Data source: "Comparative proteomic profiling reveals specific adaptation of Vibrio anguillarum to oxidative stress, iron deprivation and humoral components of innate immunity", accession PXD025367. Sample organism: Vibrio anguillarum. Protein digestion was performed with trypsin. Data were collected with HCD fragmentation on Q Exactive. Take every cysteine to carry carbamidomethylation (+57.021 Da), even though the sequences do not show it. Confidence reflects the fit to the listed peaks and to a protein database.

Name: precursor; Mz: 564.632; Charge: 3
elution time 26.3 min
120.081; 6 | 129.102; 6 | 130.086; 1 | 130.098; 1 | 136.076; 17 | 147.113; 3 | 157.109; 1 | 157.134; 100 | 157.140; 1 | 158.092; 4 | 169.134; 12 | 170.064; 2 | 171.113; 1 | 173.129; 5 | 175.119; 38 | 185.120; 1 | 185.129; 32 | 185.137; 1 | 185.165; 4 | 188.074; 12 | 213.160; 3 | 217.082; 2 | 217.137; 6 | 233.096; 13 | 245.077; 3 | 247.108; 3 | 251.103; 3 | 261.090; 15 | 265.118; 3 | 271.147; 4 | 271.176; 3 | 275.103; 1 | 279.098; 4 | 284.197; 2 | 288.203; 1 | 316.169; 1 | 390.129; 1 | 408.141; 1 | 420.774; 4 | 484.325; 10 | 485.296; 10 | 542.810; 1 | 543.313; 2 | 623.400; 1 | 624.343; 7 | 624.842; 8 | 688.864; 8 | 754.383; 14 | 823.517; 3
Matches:
#1 ALMEYDESLRPVLR: 0.99
Modified residues: none
Calculated monoisotopic mass: 1690.8712 Da
Intensity explained: 81%
Cleavages seen: 9 of 13
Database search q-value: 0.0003
Taxon: Vibrio anguillarum
Order not shown by the fragments: A1-L2, S8-R10, P11-V12
Matched peaks: 136.076 imm Y, 157.109 y(1)-H2O, 157.134 a(2), 158.092 y(1)-NH3, 175.119 y(1), 185.129 b(2), 185.165 internal VL-CO, 213.160 internal VL, 217.082 internal ES, 233.096 internal ME-CO, 245.077 internal DE, 251.103 internal YD-CO, 261.090 internal ME, 271.176 y(2)-NH3, 279.098 internal YD, 288.203 y(2), 316.169 b(3), 390.129 internal EYD-H2O, 408.141 internal EYD, 420.774 y(7) 2+, 484.325 y(4), 485.296 y(8) 2+, 542.810 y(9) 2+, 623.400 y(5)-NH3, 624.343 y(10) 2+, 624.842 y(10) 2+ iso1, 688.864 y(11) 2+, 754.383 y(12) 2+, 823.517 y(7)-NH3